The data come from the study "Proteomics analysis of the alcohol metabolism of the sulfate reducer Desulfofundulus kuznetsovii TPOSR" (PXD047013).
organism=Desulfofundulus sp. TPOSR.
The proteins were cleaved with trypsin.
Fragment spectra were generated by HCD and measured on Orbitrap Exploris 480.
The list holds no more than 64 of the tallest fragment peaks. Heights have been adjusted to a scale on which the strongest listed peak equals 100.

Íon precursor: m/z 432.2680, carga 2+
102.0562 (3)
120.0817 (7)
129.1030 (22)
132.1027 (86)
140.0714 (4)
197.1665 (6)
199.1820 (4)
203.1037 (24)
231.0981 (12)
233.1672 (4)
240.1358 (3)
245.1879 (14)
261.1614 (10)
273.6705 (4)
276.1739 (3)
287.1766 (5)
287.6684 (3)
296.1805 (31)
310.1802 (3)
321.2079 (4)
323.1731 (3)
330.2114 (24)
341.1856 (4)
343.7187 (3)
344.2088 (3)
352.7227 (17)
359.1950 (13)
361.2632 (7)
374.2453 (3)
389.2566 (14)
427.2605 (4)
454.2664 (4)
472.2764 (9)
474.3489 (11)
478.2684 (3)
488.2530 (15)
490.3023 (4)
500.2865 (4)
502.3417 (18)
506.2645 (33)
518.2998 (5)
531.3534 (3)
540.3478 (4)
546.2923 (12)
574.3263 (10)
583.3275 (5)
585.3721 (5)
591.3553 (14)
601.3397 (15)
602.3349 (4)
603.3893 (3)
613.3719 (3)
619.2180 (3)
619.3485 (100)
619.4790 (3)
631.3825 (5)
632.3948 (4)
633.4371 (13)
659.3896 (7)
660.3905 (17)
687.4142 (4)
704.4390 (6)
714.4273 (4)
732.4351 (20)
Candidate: KETFIIL
Est. probability: 90%
Mods: none
Share of listed intensity explained: 55%
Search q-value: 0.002
Protein match: Probable phosphoglycerate mutase (SAMN02745219_03139, A0A1M6LFJ9)
Location: 2-8
Precursor neutral mass: 862.521 Da
Specificity: one end was not made by the enzyme
Stretches of unproven order: K1-T3
Marked peaks: 102.0562 [imm. E] | 120.0817 [imm. F] | 132.1027 [y1] | 203.1037 [int(ET-CO)] | 231.0981 [int(ET)] | 233.1672 [int(FI-CO)] | 240.1358 [b2-H2O] | 245.1879 [y2] | 261.1614 [int(FI)] | 310.1802 [b5(2+)] | 341.1856 [b3-H2O] | 359.1950 [b3] | 374.2453 [int(FII)] | 478.2684 [a4] | 488.2530 [b4-H2O] | 506.2645 [b4] | 591.3553 [a5] | 601.3397 [b5-H2O] | 619.3485 [b5] | 704.4390 [a6] | 714.4273 [b6-H2O] | 732.4351 [b6]